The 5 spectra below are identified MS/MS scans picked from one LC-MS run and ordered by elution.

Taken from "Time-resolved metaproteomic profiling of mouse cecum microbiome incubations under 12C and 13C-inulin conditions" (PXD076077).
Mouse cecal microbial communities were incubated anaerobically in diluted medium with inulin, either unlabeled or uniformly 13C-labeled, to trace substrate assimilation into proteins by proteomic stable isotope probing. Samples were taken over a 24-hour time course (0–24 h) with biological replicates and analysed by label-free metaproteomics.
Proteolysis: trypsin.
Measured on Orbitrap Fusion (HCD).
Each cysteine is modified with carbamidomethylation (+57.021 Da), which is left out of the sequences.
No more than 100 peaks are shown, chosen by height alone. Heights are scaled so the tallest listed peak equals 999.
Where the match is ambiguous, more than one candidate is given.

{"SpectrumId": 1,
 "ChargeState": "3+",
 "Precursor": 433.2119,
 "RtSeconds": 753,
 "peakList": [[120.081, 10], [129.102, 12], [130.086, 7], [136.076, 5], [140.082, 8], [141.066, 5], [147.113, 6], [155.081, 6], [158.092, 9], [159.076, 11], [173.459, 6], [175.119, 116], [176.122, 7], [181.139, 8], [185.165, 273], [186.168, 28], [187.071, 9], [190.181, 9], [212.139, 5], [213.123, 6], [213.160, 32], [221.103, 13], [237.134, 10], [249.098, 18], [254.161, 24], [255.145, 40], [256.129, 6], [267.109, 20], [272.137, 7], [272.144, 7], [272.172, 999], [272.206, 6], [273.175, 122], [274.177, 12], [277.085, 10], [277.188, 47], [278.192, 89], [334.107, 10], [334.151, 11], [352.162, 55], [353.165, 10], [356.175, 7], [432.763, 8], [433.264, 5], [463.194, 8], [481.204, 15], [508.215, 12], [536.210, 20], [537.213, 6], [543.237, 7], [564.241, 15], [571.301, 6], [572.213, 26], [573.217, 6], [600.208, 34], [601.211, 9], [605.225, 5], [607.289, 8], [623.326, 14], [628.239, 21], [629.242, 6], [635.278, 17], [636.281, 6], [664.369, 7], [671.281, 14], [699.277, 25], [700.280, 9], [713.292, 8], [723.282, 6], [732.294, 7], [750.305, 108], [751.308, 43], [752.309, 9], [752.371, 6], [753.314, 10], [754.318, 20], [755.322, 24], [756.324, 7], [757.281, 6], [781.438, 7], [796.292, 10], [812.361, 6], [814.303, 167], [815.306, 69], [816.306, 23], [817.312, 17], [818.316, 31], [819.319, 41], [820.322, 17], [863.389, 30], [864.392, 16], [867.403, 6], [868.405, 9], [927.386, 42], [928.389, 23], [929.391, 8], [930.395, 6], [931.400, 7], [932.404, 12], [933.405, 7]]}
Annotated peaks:
y1	175.12
y2	272.17
y5	623.33
y6	752.37
y9²⁺	543.24
b2	213.16
b7	812.36
y1-NH3	158.09
y2-H2O	254.16
y2-NH3	255.15
a2	185.17
GE-CO internal	159.08
GE internal	187.07
HV internal	237.13
EH-H2O internal	249.10
EH internal	267.11
EM[Oxidation] internal	277.09
GEM[Oxidation] internal	334.11
HVD internal	352.16
EHVD internal	481.20
y1 M+1	176.12
a2 M+1	186.17
y2 M+1	273.18
y2 M+2	274.18
HVD internal M+1	353.17
Putative peptide: VIGEM[Oxidation]EHVDPR
ID confidence: fairly high
Modified residues: oxidation on M5
Calculated mass: 1296.6132 Da

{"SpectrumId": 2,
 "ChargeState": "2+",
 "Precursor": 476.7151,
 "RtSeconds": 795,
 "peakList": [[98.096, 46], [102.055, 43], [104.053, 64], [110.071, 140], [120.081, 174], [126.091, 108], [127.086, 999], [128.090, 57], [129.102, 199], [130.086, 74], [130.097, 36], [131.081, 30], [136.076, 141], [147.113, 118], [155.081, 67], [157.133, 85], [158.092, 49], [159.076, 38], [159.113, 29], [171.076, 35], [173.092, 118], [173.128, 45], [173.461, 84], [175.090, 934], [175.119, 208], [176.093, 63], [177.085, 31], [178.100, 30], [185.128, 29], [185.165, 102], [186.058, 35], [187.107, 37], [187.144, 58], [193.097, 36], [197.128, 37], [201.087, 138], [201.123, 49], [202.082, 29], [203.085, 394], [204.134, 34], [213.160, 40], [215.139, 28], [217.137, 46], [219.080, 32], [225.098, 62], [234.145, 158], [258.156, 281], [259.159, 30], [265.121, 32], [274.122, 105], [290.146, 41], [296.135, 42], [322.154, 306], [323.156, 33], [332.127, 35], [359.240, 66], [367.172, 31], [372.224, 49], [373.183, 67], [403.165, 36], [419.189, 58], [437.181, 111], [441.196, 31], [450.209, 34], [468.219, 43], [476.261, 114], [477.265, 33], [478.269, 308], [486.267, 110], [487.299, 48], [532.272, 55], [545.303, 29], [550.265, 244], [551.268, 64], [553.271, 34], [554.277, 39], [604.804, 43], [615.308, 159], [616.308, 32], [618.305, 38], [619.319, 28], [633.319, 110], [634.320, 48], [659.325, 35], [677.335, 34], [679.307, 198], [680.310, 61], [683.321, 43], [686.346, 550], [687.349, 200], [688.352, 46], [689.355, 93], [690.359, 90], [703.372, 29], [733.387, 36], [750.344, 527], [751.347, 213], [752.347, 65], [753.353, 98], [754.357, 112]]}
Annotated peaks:
y1	175.12
y2	322.15
y3	437.18
y4	550.27
y5	679.31
y6	750.34
y7²⁺	441.20
b2	203.09
b3	274.12
b4	403.17
y1-NH3	158.09
y2-CH4SO	258.16
y3-CH4SO	373.18
y4-CH4SO	486.27
y5-CH4SO	615.31
y6-CH4SO	686.35
a2	175.09
MAE internal	332.13
immonium E	102.06
immonium M	104.05
a2 M+1	176.09
y2-CH4SO M+1	259.16
y2 M+1	323.16
y4 M+1	551.27
y5-CH4SO M+1	616.31
y5 M+1	680.31
y6-CH4SO M+1	687.35
y6-CH4SO M+2	688.35
y6 M+1	751.35
y6 M+2	752.35
Putative peptide: AMAEIDM[Oxidation]R
ID confidence: high
Modified residues: oxidation on M7
Calculated mass: 951.4154 Da

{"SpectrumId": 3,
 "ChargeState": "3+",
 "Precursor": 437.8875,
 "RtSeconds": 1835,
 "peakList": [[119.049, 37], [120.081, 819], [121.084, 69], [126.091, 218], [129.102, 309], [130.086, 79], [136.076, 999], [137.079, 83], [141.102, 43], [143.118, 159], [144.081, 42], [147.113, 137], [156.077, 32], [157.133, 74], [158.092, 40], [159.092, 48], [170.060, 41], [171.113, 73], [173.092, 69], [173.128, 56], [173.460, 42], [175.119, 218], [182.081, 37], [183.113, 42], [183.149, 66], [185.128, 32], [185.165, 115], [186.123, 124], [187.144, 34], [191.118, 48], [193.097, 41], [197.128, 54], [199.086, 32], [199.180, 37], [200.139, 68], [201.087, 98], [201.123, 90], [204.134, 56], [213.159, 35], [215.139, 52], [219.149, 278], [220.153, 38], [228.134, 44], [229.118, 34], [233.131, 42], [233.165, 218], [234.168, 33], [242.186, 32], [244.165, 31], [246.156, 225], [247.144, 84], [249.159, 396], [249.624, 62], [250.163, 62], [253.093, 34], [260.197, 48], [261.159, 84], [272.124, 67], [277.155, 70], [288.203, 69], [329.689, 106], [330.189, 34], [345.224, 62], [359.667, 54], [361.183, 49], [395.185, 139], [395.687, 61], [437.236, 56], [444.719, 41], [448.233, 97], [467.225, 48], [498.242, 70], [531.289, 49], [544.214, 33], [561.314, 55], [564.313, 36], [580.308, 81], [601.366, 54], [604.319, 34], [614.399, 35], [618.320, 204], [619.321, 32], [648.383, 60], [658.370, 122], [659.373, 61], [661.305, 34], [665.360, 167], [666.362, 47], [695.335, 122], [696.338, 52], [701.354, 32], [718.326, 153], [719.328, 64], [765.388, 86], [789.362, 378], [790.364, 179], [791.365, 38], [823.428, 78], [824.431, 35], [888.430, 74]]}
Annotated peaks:
y1	175.12
y2	246.16
y3	361.18
y4	498.24
y4²⁺	249.62
y5	661.31
y6	718.33
y6²⁺	359.67
y7	789.36
y7²⁺	395.19
y8	888.43
y8²⁺	444.72
b2	277.16
y1-NH3	158.09
a2	249.16
VA-CO internal	143.12
VA internal	171.11
FV-CO internal	219.15
VAG internal	228.13
LF-CO internal	233.17
FV internal	247.14
HD internal	253.09
LF internal	261.16
immonium F	120.08
immonium Y	136.08
immonium F M+1	121.08
immonium Y M+1	137.08
FV-CO internal M+1	220.15
LF-CO internal M+1	234.17
a2 M+1	250.16
y7²⁺ M+1	395.69
y6 M+1	719.33
y7 M+1	790.36
y7 M+2	791.37
Putative peptide: YLFVAGYHDAR
ID confidence: high
Modified residues: none
Calculated mass: 1310.6408 Da

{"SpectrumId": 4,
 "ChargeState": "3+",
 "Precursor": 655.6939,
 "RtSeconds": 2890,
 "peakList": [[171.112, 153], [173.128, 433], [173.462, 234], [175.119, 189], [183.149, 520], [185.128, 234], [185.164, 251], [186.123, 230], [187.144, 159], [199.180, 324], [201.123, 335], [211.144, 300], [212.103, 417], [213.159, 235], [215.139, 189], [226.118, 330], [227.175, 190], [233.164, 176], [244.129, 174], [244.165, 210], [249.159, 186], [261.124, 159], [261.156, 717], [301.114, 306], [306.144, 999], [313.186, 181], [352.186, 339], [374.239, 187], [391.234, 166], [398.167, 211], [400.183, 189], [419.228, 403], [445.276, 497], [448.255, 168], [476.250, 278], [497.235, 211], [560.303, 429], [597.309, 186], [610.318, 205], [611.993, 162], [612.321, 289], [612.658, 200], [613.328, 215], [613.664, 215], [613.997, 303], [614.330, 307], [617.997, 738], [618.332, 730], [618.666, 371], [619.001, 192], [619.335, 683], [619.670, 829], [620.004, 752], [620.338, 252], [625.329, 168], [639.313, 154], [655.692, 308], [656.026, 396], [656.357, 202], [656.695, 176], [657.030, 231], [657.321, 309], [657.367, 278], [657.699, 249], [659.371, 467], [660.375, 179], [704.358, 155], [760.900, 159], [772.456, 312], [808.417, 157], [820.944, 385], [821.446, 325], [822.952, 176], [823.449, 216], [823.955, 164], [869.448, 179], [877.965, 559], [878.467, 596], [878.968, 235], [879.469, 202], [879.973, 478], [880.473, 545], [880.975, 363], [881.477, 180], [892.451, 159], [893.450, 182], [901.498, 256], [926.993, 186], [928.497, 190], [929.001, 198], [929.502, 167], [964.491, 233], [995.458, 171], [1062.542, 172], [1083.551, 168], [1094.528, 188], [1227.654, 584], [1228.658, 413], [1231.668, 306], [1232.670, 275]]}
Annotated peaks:
y2	261.16
y3	374.24
y4	445.28
y5	560.30
y6	659.37
y7	772.46
y8	901.50
y11	1227.65
y15²⁺	820.94
y16²⁺	877.97
y17³⁺	618.00
b2	211.14
b6	610.32
b11²⁺	597.31
b14²⁺	760.90
y2-NH3	244.13
y16-NH3²⁺	869.45
a2	183.15
prec³⁺	655.69
NGE internal	301.11
PNGE internal	398.17
NGEV internal	400.18
PNGEV internal	497.24
PNGEVK internal	625.33
y17³⁺ M+1	618.33
y17³⁺ M+2	618.67
y17³⁺ M+3	619.00
prec³⁺ M+1	656.03
prec³⁺ M+2	656.36
prec³⁺ M+3	656.70
y6 M+1	660.38
y15²⁺ M+1	821.45
y16²⁺ M+1	878.47
y16²⁺ M+2	878.97
y16²⁺ M+3	879.47
y11 M+1	1228.66
Putative peptide: LPNGEVKPTQELVDALNK
ID confidence: high
Modified residues: none
Calculated mass: 1964.0579 Da

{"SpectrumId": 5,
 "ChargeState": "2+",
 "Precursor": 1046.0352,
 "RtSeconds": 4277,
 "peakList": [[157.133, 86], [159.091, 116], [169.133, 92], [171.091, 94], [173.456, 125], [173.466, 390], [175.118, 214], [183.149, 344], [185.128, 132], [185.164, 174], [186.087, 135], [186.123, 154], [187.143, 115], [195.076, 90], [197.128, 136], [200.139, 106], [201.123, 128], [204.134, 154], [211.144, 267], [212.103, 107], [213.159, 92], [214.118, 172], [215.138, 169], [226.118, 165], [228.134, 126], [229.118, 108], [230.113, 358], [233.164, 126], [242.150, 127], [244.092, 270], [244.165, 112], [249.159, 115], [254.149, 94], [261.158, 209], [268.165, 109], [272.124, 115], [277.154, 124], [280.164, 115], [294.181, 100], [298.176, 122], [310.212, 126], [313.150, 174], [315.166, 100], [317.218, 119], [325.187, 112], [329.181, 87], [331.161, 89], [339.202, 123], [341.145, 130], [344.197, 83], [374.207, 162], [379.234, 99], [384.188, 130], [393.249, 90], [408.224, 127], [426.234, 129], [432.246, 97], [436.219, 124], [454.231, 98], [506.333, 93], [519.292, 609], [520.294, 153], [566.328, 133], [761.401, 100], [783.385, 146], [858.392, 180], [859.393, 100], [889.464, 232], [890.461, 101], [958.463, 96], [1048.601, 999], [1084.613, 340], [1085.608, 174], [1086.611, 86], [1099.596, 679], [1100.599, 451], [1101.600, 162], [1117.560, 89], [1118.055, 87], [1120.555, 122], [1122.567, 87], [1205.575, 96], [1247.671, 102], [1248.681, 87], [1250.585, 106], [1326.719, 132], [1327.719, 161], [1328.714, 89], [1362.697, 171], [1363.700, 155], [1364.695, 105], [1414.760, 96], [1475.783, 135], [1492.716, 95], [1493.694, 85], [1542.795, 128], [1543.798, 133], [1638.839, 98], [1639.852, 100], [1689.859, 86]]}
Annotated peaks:
y2	204.13
y3	317.22
y4	432.25
y7	761.40
y9	889.46
y11	1099.60
y14	1326.72
y16	1542.80
y17	1689.86
b2	230.11
b3	331.16
y2-H2O	186.12
b2-H2O	212.10
b3-H2O	313.15
b4-H2O	384.19
y9 M+1	890.46
y11 M+1	1100.60
y11 M+2	1101.60
y14 M+1	1327.72
y14 M+2	1328.71
y16 M+1	1543.80
Putative peptide: TQTAFSEGGLPIGASLEDLGK
ID confidence: high
Modified residues: none
Calculated mass: 2090.0532 Da